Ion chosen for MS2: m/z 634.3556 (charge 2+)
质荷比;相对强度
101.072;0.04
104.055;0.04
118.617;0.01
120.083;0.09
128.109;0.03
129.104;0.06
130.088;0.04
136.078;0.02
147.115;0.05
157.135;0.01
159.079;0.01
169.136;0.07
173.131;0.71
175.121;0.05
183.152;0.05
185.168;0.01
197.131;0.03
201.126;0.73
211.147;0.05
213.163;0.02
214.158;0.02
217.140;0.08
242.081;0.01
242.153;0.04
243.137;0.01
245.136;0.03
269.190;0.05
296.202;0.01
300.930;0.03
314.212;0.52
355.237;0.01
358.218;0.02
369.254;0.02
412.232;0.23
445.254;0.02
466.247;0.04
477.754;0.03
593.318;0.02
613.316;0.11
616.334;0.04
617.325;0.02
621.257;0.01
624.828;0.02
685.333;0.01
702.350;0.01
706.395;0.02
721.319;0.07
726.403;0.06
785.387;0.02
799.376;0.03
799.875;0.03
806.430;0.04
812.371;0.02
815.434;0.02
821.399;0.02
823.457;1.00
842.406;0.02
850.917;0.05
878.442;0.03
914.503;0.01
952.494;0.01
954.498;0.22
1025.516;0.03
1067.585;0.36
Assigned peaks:
ion	m/z
y1 +R	175.121
y3 +YQ	466.247
y4 +F	613.316
y5 +L	726.403
y6 +P	823.457
y6++	412.232
y7 +M	954.498
y7++	477.754
y8 +L	1067.585
b2 +TV	201.126
b3 +L	314.212
b4 +M	445.254
y6-NH3	806.430
b3-H2O	296.202
a2	173.131
internal-PL-CO	183.152
internal-VL-CO	185.168
internal-PL	211.147
internal-VL	213.163
internal-LM-CO	217.140
internal-LM	245.136
internal-PLF	358.218
immonium Q	101.072
immonium M	104.055
immonium F	120.083
immonium Y	136.078
Call: TVLMPLFYQR
Posterior probability: 99%
Modified residues: none
Error: +13.5 ppm
Share of listed intensity explained: 82%
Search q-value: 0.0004
Peptide ends: one end was not made by the enzyme
Order taken from the database: T1-V2, Y8-Q9

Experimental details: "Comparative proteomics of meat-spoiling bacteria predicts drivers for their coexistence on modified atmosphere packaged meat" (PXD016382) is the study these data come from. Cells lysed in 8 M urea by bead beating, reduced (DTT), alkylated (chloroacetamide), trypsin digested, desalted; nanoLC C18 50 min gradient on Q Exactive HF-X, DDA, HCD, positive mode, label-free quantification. Sample details: material: bacterial cells; medium: meat simulation medium; time: exponential growth phase. enzyme=trypsin. Instrument: Q Exactive HF-X (fragmentation by HCD).